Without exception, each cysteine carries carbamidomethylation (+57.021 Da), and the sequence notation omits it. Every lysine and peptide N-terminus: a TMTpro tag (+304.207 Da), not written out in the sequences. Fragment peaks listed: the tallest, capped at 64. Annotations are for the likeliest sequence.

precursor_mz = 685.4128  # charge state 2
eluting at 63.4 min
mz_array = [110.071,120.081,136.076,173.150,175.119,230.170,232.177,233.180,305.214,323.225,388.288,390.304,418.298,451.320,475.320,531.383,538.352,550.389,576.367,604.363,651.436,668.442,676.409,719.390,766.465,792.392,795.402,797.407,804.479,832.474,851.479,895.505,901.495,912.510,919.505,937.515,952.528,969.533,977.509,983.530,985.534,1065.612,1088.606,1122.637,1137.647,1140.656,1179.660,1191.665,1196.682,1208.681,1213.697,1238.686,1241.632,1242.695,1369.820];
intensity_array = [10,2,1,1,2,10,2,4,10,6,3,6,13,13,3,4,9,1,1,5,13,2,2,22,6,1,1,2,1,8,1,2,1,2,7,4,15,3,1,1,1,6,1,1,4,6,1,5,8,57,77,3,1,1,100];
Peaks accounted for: 451.320: y1 +K; 538.352: y2 +S; 651.436: y3 +L; 766.465: y4 +D; 895.505: y5 +E; 952.528: y6 +G; 418.298: b1 +L; 475.320: b2 +G; 604.363: b3 +E; 719.390: b4 +D; 832.474: b5 +L; 919.505: b6 +S; 901.495: b6-H2O; 390.304: a1; 576.367: a3; 804.479: a5; 676.409: precursor-H2O++; 1369.820: precursor; 305.214: whole tag
Leading candidate: LGEDLSK - 95%
Theoretical neutral mass: 1368.8110 Da
Intensity explained: 50%
Bonds covered: 6 of 6
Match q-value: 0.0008
Neutral mass: 1368.811 Da
Order not shown by the fragments: none

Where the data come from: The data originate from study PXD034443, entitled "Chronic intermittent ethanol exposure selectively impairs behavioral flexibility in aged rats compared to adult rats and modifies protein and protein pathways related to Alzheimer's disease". Organism of origin: Rattus norvegicus. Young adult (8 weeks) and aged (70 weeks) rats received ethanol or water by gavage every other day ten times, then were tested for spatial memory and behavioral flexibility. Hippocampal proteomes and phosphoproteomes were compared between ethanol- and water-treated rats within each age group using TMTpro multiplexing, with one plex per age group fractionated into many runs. Experimental condition: material: hippocampus; time: young adult (8 weeks old at start); tmt mix: ethanol gavage and water gavage rats; fraction: 2. The proteins had been digested by trypsin. Instrument = Q Exactive HF.